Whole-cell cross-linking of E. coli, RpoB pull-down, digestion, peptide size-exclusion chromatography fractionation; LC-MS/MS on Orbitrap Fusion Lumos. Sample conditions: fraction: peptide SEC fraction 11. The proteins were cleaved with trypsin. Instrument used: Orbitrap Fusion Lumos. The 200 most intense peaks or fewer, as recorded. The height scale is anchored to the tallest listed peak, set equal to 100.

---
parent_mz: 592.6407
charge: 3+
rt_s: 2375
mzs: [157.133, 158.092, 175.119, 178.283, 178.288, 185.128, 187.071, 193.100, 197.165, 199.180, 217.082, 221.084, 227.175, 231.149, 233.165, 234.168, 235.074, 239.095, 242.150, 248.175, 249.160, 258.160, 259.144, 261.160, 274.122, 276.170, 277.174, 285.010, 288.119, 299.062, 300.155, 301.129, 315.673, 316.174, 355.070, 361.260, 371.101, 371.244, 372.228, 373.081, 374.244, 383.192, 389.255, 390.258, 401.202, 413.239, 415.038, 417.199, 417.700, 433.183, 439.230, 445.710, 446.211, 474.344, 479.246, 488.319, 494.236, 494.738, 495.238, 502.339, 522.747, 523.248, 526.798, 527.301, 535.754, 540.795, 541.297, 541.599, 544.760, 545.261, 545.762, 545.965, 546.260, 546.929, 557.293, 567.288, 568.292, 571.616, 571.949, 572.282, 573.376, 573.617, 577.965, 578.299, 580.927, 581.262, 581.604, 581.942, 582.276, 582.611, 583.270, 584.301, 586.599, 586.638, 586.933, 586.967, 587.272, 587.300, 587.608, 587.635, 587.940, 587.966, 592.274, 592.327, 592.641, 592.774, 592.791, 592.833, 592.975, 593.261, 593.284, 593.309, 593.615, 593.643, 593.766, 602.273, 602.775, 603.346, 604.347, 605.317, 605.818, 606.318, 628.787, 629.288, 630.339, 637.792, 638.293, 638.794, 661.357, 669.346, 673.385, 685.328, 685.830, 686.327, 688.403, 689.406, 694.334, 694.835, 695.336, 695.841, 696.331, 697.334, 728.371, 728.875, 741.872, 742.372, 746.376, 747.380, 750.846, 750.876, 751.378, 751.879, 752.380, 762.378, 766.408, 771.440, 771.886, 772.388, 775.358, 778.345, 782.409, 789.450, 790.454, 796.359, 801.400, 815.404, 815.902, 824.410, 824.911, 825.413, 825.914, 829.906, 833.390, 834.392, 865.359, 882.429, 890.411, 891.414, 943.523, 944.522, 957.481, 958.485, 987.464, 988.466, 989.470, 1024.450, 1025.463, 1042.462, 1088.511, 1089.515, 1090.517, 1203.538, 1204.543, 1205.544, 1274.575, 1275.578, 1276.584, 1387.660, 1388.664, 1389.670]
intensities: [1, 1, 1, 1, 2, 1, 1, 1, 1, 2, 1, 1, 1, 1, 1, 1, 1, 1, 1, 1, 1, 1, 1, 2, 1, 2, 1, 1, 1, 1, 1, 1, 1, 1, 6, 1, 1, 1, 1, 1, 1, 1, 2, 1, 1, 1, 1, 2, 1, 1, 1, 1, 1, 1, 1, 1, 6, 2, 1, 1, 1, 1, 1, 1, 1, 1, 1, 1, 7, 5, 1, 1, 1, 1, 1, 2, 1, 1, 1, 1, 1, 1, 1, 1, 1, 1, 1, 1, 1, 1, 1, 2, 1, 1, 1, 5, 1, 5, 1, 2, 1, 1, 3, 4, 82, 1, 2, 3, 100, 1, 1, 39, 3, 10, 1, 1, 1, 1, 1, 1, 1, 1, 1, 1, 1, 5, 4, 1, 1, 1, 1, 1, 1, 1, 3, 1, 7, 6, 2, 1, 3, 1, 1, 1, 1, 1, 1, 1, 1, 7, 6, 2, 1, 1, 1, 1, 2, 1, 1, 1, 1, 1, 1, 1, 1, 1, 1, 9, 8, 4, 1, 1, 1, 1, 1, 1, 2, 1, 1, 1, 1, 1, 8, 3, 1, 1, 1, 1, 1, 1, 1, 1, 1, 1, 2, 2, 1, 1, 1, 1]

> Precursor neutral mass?
Mass (neutral) 1774.900 Da, computed as (m/z − 1.00728) × 3.

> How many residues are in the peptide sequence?
Residue count: 15.

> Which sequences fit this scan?
KFIIADTPGHEQYTR
Estimated probability: 99%

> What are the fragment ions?
157.133: int. IA-CO, 158.092: y1-NH3, 175.119: y1, 185.128: int. IA, 187.071: int. AD, 199.180: int. II-CO, 217.082: int. DT, 227.175: int. II, 233.165: int. FI-CO, 234.168: int. FI-CO 13C, 248.175: a2, 258.160: b2-H2O, 259.144: b2-NH3, 261.160: int. FI, 276.170: b2, 277.174: b2 13C, 288.119: int. ADT, 300.155: int. IAD, 361.260: a3, 371.244: b3-H2O, 372.228: b3-NH3, 374.244: int. FII, 389.255: b3, 390.258: b3 13C, 401.202: int. IADT, 413.239: int. IIAD, 417.199: y6^2+, 417.700: y6^2+ 13C, 439.230: y3, 445.710: y7^2+, 446.211: y7^2+ 13C, 474.344: a4, 494.236: y8^2+, 494.738: y8^2+ 13C, 495.238: y8^2+ 13C2, 502.339: b4, 535.754: y9-H2O^2+, 540.795: b10^2+, 541.297: b10^2+ 13C, 544.760: y9^2+, 545.261: y9^2+ 13C, 545.762: y9^2+ 13C2, 546.260: y9^2+ 13C3, 567.288: y4, 568.292: y4 13C, 573.376: b5, 586.638: parent-H2O^3+, 586.967: parent-NH3^3+, 587.300: parent-NH3^3+ 13C, 587.635: parent-NH3^3+ 13C2, 587.966: parent-NH3^3+ 13C3, 592.641: parent^3+, 602.273: y10^2+, 602.775: y10^2+ 13C, 605.317: b11^2+, 605.818: b11^2+ 13C, 606.318: b11^2+ 13C2, 628.787: y11-H2O^2+, 629.288: y11-H2O^2+ 13C, 637.792: y11^2+, 638.293: y11^2+ 13C, 638.794: y11^2+ 13C2, 669.346: b12^2+, 685.328: y12-H2O^2+, 685.830: y12-H2O^2+ 13C, 686.327: y12-H2O^2+ 13C2, 688.403: b6, 689.406: b6 13C, 694.334: y12^2+, 694.835: y12^2+ 13C, 695.336: y12^2+ 13C2, 695.841: y12^2+ 13C3, 696.331: y5, 697.334: y5 13C, 741.872: b13-H2O^2+, 750.876: b13^2+, 751.378: b13^2+ 13C, 751.879: b13^2+ 13C2, 752.380: b13^2+ 13C3, 771.440: b7-H2O, 789.450: b7, 790.454: b7 13C, 801.400: b14^2+, 815.404: y14-H2O^2+, 815.902: y14-H2O^2+ 13C, 824.410: y14^2+, 824.911: y14^2+ 13C, 825.413: y14^2+ 13C2, 825.914: y14^2+ 13C3, 833.390: y6, 834.392: y6 13C, 890.411: y7, 891.414: y7 13C, 943.523: b9, 944.522: b9 13C, 987.464: y8, 988.466: y8 13C, 989.470: y8 13C2, 1088.511: y9, 1089.515: y9 13C, 1090.517: y9 13C2, 1203.538: y10, 1204.543: y10 13C, 1205.544: y10 13C2, 1274.575: y11, 1275.578: y11 13C, 1276.584: y11 13C2, 1387.660: y12, 1388.664: y12 13C, 1389.670: y12 13C2